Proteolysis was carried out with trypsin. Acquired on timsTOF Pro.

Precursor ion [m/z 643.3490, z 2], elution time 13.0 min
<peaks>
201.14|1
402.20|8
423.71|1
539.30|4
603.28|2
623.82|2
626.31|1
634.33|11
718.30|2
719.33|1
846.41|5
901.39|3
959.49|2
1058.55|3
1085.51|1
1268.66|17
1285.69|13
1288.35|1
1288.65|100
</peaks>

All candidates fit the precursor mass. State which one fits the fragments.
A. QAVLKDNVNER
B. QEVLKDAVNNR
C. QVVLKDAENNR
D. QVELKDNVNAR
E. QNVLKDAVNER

Answer: C
Per candidate, the matched b and y ions number 0 for A, 0 for B, 6 for C, 1 for D and 0 for E.

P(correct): 0.99
Peak labels: 423.71: y7^2, 603.28: y5, 634.33: p-H2O^2, 718.30: y6, 846.41: y7, 959.49: y8, 1058.55: y9